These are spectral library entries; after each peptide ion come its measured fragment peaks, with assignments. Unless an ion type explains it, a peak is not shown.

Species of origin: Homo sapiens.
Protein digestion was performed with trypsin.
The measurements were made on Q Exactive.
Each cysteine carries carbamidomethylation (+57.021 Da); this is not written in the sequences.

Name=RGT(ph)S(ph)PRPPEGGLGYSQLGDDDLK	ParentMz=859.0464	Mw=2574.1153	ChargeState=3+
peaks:
[1210.569, 78] "y11"
[1042.001, 79] "y20-H3PO4++"
[1007.497, 1000] "y19++"
[936.945, 44] "b18-H3PO4++"
[880.922, 610] "y17++"
[832.388, 159] "y16++"
[826.383, 334] "precursor-H3PO4+++"
[815.306, 166] "b6"
[775.381, 83] "y7"
[717.320, 78] "b6-H3PO4"
[662.298, 225] "y6"
[490.249, 199] "y4"
[464.165, 212] "b4-H3PO4"
[408.149, 68] "b6++"
[375.224, 173] "y3"
[297.168, 259] "b3-H3PO4"
[260.197, 443] "y2"
[214.130, 305] "b2"
[173.054, 40] "int(GD)"
[147.113, 343] "y1"
[130.085, 166] "y1-NH3"
[129.102, 311] "y1-H2O"
Confidence: secure, 99%

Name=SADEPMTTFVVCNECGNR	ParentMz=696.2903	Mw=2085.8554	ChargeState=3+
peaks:
[1107.469, 406] "y9"
[1008.404, 925] "y8"
[909.328, 1000] "y7"
[892.312, 109] "y7-NH3"
[749.300, 603] "y6"
[635.259, 156] "y5"
[506.213, 458] "y4"
[375.149, 94] "y6++"
[346.183, 101] "y3"
[330.149, 107] "int(PMT)"
[312.137, 96] "int(PMT-H2O)"
[274.104, 249] "b3"
[245.077, 137] "int(DE)"
[229.100, 103] "int(PM)"
[201.106, 93] "int(PM-CO)"
[175.119, 109] "y1"
[159.077, 223] "b2"
[133.043, 117] "immonium C(cam)"
[131.081, 368] "a2"
[120.081, 637] "immonium F"
Confidence: secure, 99%